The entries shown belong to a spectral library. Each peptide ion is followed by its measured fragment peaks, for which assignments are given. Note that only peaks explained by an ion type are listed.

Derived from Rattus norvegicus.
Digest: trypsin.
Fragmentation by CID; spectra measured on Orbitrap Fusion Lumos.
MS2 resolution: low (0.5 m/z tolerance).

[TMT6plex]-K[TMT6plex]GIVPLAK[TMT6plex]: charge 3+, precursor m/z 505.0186
<pre>
322.7:55 b2++
329.3:123 y4++
376.3:96 y1
379.2:585 y5++ or b3++
428.9:1000 b4++
447.3:177 y2
448.3:25 y2 isotope
477.3:38 b5++
534.0:97 b6++
560.4:63 y3
561.4:27 y3 isotope
569.5:50 b7++
657.5:703 y4
658.4:135 y4 isotope
756.5:88 y5
856.6:105 b4
857.6:30 b4 isotope
926.6:18 y7
</pre>
ID confidence: very strong

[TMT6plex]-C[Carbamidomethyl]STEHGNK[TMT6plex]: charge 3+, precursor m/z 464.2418
<pre>
342.7:557 y4++
376.3:196 y1
377.3:39 y1 isotope
407.3:32 y5++
422.6:769 b5++
451.3:343 b6++
490.3:303 y2
491.3:33 y2 isotope
547.3:1000 y3
548.3:161 y3 isotope
578.2:72 b3
684.4:40 y4
707.3:678 b4
708.3:116 b4 isotope
</pre>
ID confidence: very strong

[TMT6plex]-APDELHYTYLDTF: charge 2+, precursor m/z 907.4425
<pre>
446.8:149 b6++
513.3:97 b3
528.3:92 b7++
578.8:187 b8++
642.4:117 b4
651.3:351 y10++
658.4:56 y5
660.3:260 b9++
716.9:435 b10++
755.4:99 b5
774.4:1000 b11++
816.0:455 b12-H2O++
825.0:362 b12++
892.4:274 b6
898.4:328 parent-H2O++
1055.6:217 b7
1059.6:56 y8
1138.7:55 b8-H2O
1156.6:185 b8
1319.8:69 b9
1513.8:57 y12
</pre>
ID confidence: very strong

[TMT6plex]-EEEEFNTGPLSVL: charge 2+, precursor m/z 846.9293
<pre>
528.3:152 y5
585.3:228 y6
617.3:147 b3
686.3:208 y7
746.3:353 b4
800.5:281 y8
838.0:1000 parent-H2O++
893.4:549 b5
929.6:92 y9-H2O
947.6:306 y9
1007.4:451 b6
1108.6:541 b7
1165.6:566 b8
1375.7:331 b10
</pre>
ID confidence: very strong

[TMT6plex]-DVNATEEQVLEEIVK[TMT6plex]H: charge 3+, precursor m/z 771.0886
<pre>
513.4:399 y2
558.9:180 b8++
599.3:123 b9-H2O++
608.3:685 b9++
612.4:398 y3
629.3:118 b4
664.9:256 b10++
725.4:246 y4
729.4:170 b11++
730.5:225 b5
854.5:164 y5
859.4:308 b6
983.6:213 y6
988.5:143 b7
1078.7:1000 b15++
1096.7:275 y7
1116.6:221 b8
1215.6:290 b9
1328.7:122 b10
</pre>
ID confidence: very strong

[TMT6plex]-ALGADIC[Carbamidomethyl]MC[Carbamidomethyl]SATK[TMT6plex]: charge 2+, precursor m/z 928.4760
<pre>
301.2:129 b1
376.3:161 y1
386.3:53 a2
414.3:132 b2
471.3:117 b3
477.2:91 y2
542.3:137 b4
548.3:86 y3
635.5:171 y4
657.4:980 b5
658.3:48 b5 isotope
770.4:271 b6
795.4:197 y5
902.5:55 a7
913.5:60 b7-NH3
914.4:41 b7-NH3 isotope
919.5:275 parent-H2O++
1061.5:69 b8
1068.4:38 y7-H2O
1086.5:381 y7
1087.5:44 y7 isotope
1199.6:1000 y8
1221.6:97 b9
1308.7:67 b10
1314.7:278 y9
1379.7:96 b11
1385.6:101 y10
1442.7:384 y11
1480.7:148 b12
1555.8:187 y12
1556.6:40 y12 isotope
</pre>
ID confidence: very strong